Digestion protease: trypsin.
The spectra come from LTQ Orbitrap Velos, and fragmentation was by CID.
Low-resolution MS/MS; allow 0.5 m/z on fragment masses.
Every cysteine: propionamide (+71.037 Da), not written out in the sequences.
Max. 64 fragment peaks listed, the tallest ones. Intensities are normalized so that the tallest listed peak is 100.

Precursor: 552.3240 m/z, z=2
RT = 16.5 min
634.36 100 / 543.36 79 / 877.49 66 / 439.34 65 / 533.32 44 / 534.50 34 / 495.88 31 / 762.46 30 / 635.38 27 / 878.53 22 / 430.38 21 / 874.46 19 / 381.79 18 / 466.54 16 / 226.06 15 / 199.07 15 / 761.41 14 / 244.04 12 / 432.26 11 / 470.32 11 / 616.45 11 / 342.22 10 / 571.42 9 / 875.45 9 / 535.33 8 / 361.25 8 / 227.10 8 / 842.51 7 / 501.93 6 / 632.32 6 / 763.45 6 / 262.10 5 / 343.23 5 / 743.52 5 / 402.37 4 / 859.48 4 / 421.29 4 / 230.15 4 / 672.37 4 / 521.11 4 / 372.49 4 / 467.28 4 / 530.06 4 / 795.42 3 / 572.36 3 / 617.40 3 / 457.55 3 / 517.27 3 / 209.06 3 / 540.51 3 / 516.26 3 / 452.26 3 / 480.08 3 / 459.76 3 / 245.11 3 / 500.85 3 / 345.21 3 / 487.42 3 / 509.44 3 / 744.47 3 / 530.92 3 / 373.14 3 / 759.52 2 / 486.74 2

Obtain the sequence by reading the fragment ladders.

From precursor m/z 552.3240 and charge 2+, the neutral mass comes to 1102.633 Da.

Reading the y ions from the C-terminus, with water plus a proton (19.018) as the start:
y2 262.10: +243.08 = a gap that could be D + K/Q, or E + N, or G + W, or R + S
y3 361.25: +99.15 = V
y4 432.26: +71.01 = A
y5 533.32: +101.06 = T
y6 634.36: +101.04 = T
y7 762.46: +128.10 = K/Q
y8 877.49: +115.03 = D
Gap between the last y ion and the whole peptide (MH+): 226.15 = a gap that could be E + P, or L/I + L/I

With a proton (1.007) as the starting point, the b ladder from the N-terminus reads:
b? 342.22: +341.21 = residues left unassigned
b? 470.32: +128.10 = K/Q
b? 571.42: +101.10 = T
b? 672.37: +100.95 = T
b? 743.52: +71.15 = A
b? 842.51: +98.99 = V
MH+ less water exceeds the last b ion by 243.12, corresponding to a gap that could be D + K/Q, or E + N, or G + W, or R + S

Putting the steps together: {226.15}D(K/Q)TTAV{243.08}. This is not a full sequence.

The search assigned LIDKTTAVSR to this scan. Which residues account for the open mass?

LI accounts for the 226.15 gap (calc. 226.168).
SR accounts for the 243.08 gap (calc. 243.133).
The peptide's calculated mass is 1102.635 Da.

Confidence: almost certain, 99%
Identified fragments: 262.10 (y2); 361.25 (y3); 432.26 (y4); 533.32 (y5); 634.36 (y6); 762.46 (y7); 381.79 (y7^2); 877.49 (y8); 439.34 (y8^2); 495.88 (y9^2); 342.22 (b3); 470.32 (b4); 571.42 (b5); 672.37 (b6); 743.52 (b7); 842.51 (b8); 516.26 (y5-NH3); 616.45 (y6-H2O); 859.48 (y8-H2O); 430.38 (y8-H2O^2); 452.26 (b4-H2O); 199.07 (a2); 543.36 (parent-H2O^2); 572.36 (b5+i); 635.38 (y6+i); 763.45 (y7+i); 878.53 (y8+i)